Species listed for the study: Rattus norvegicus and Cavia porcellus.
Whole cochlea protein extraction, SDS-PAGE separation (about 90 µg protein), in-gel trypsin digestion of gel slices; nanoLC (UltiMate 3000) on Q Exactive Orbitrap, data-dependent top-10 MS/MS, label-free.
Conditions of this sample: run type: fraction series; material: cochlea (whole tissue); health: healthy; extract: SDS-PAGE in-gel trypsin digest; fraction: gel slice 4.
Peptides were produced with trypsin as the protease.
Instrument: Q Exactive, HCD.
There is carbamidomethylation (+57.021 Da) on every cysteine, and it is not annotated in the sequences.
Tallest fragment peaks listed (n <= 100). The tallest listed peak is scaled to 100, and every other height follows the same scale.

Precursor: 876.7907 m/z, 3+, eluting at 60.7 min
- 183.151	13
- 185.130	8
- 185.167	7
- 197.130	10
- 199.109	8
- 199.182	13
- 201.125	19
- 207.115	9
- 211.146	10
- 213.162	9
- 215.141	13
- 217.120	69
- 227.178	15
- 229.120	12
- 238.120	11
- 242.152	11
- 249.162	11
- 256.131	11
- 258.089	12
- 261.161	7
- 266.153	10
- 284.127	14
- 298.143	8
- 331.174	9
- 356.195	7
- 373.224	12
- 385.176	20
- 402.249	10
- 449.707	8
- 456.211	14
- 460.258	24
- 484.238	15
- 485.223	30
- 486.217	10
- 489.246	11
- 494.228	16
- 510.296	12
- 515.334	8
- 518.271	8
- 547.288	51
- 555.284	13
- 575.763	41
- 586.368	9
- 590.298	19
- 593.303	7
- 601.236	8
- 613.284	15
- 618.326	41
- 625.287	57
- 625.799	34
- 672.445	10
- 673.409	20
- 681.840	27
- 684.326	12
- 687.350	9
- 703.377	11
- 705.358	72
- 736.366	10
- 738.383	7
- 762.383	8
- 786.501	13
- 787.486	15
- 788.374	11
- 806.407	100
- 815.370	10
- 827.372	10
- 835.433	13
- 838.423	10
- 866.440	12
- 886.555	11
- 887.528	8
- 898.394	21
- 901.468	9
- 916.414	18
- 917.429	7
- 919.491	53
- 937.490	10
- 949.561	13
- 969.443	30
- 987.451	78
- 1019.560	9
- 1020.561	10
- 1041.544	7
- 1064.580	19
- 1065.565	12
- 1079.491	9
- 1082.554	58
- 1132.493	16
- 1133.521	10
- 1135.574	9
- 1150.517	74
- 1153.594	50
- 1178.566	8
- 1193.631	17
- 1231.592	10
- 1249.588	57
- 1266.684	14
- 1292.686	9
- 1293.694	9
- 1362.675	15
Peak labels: y2 217.120, y3 373.224, y4 460.258, y5 547.288, y6 618.326, y7 705.358, y8 806.407, y9 919.491, y10 1082.554, y11 1153.594, y12 1266.684, b3 256.131, b5 456.211, b6 555.284, b7 684.326, b8 815.370, b9 916.414, b10 987.451, b11 1150.517, b12 1249.588, b13 1362.675, y2-H2O 199.109, y3-NH3 356.195, y7-H2O 687.350, y11-H2O 1135.574, b3-H2O 238.120, b10-H2O 969.443, int LA 185.130, int VL-CO 185.167, int LT-H2O 197.130, int LL-CO 199.182, int EV-CO 201.125, int VL 213.162, int LT 215.141, int LL 227.178, int EV 229.120, int SSR 331.174, int PSAE 385.176, int PSAEVE 613.284
Top candidate: APSAEVEMTAYVLLAYLTSASSRPT - 95%
Mods: none | Calculated monoisotopic mass: 2627.3153 Da | Mass error: +13.3 ppm | Intensity explained: 57% | Bonds covered: 20 of 24 | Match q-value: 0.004 | Termini: one end was not made by the enzyme | Order not fixed by the main ion series: A1-S3, A4-E5, P24-T25